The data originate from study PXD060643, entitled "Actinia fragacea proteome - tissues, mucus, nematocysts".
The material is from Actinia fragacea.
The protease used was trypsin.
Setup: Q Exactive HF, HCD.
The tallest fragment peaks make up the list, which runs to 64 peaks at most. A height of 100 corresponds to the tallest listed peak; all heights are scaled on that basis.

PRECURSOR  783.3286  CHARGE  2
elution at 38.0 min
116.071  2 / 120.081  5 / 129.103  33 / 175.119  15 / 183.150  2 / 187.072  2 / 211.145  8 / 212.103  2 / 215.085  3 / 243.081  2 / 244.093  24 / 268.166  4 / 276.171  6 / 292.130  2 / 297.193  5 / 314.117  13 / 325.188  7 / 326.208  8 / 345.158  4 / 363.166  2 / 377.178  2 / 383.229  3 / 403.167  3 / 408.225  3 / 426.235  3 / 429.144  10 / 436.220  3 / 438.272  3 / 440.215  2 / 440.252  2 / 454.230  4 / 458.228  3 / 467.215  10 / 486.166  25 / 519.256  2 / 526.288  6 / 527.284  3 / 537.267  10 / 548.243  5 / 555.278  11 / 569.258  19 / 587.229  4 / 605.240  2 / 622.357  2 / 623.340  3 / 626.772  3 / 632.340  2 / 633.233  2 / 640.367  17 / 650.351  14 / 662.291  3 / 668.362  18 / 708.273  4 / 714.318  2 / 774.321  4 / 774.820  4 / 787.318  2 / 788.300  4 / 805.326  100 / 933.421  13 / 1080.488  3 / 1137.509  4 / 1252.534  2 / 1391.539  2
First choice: C[Pyro-carbamidomethyl]VADGFKPC[Carbamidomethyl]GNSDR
Probability: 75%
Annotation: 175.119: y1, 377.178: y3, 548.243: y5, 708.273: y6, 805.326: y7, 403.167: y7^2, 933.421: y8, 467.215: y8^2, 1080.488: y9, 1137.509: y10, 569.258: y10^2, 1252.534: y11, 626.772: y11^2, 662.291: y12^2, 243.081: b2, 314.117: b3, 429.144: b4, 486.166: b5, 633.233: b6, 1391.539: b13, 787.318: y7-H2O, 788.300: y7-NH3, 215.085: a2, 605.240: a6, 774.321: precursor-H2O^2, 774.820: precursor-NH3^2, 187.072: AD internal, 244.093: ADG internal, 276.171: FK internal, 120.081: imm(F)